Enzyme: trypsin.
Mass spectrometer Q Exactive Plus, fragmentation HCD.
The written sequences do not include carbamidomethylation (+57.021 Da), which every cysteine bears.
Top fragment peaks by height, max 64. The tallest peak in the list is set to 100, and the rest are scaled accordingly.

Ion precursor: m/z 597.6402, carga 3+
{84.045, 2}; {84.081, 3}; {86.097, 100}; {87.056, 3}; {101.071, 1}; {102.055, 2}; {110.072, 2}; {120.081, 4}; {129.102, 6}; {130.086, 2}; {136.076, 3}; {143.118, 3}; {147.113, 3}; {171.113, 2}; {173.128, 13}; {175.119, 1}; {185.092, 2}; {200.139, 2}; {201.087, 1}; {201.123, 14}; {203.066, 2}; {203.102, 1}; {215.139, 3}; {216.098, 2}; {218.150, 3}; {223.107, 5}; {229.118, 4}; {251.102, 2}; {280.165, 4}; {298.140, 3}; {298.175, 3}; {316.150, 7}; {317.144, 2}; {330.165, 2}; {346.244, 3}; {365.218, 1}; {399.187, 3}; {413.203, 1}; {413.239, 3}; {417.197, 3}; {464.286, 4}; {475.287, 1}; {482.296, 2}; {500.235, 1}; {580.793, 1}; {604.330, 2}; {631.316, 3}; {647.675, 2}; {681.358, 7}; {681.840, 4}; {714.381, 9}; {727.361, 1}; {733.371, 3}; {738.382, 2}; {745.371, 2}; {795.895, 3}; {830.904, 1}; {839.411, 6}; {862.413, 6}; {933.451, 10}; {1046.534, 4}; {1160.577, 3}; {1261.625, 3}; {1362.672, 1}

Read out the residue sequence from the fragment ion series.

Charge 3+ and m/z 597.6402 put the neutral mass of the precursor at 1789.899 Da.

Beginning at water plus a proton (19.018), read the y ions from the C-terminus:
y1 147.113: +128.095 = K
y2 218.150: +71.037 = A
y3 346.244: +128.094 = K
y4 475.287: +129.043 = E
y5 604.330: +129.043 = E
y6 733.371: +129.041 = E
y7 862.413: +129.042 = E
y8 933.451: +71.038 = A
y9 1046.534: +113.083 = L/I
y10 1160.577: +114.043 = N
y11 1261.625: +101.048 = T
y12 1362.672: +101.047 = T
Step from the final y ion to the whole peptide (MH+): 428.23 = an unassigned stretch

b-ion series, N-terminus onward, starting at 1.007 (a proton):
b2 201.123: +200.116 = maybe L/I + S, or T + V; order not shown
b3 316.150: +115.027 = D
b ion 745.371: +429.221 = an unassigned stretch

The complement of y 1362.672 lies 113.09 from b 316.150: L/I

That gives (200.116 Da)DLTTNLAEEEEKAK; these steps do not settle the rest. Each L may be isoleucine.

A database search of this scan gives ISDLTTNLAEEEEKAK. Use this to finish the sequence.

The gap of 200.116 is IS, calculated 200.116.
Its calculated mass is 1789.895 Da, and the precursor gives 1789.899.

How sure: very high, 99%
Peak labels: y1 +K 147.11 | y2 +A 218.15 | y3 +K 346.24 | y4 +E 475.29 | y5 +E 604.33 | y6 +E 733.37 | y7 +E 862.41 | y8 +A 933.45 | y9 +L 1046.53 | y10 +N 1160.58 | y10^2 580.79 | y11 +T 1261.63 | y11^2 631.32 | y12 +T 1362.67 | y12^2 681.84 | y13^2 +L 738.38 | y14^2 +D 795.90 | y15^2 +S 839.41 | b2 +IS 201.12 | b3 +D 316.15 | b7 745.37 | y1-H2O 129.10 | y1-NH3 130.09 | y2-H2O 200.14 | y15-NH3^2 830.90 | b3-H2O 298.14 | b7-H2O 727.36 | a2 173.13 | internal TT-H2O 185.09 | internal AE 201.09 | internal SD 203.07 | internal TT 203.10 | internal LT 215.14 | internal TN 216.10 | internal DL 229.12 | internal TTN 317.14 | internal DLT 330.17 | internal SDLT 417.20 | E-H2O immonium 84.05 | K-NH3 immonium 84.08 | L/I immonium 86.10 | N immonium 87.06 | E immonium 102.06